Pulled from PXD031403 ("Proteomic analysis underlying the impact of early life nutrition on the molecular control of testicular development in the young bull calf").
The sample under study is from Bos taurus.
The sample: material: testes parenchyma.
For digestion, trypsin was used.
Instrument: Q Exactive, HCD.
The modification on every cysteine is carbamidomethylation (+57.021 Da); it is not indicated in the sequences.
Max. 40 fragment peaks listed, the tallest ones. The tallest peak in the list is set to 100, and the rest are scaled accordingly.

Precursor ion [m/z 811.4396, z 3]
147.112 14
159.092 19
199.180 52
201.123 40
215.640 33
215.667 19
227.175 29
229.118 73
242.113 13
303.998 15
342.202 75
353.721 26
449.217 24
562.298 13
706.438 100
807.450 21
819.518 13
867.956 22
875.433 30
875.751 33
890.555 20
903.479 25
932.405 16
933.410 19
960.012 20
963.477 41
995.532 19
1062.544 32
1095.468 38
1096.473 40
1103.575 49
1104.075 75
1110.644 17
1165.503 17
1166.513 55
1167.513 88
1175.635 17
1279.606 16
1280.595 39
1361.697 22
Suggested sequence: ILSEALATLATEHHELEQSLVK 0.90
Mods: none
Molecular formula: C107H178N28O36
Monoisotopic mass: 2431.2959 Da
Error: +0.5 ppm
Matched intensity: 23%
Bonds covered: 6 of 21
Source protein: Oxysterol-binding protein (OSBPL1A, A0A3Q1MG93)
Protein positions: 442-463
Species: Bos taurus
Interpreted peaks: 147.112: y1, 199.180: a2, 227.175: b2, 867.956: y15(2+), 903.479: y16(2+), 960.012: y17(2+), 995.532: y18(2+), 1103.575: y20(2+), 1104.075: y20(2+) M+1
Likely interfering peptide: YVWLVYEQEGPLK, charge 2, m/z 812.42; its peaks: 449.217: b3, 562.298: b4, 963.477: y8, 1062.544: y9, 1175.635: y10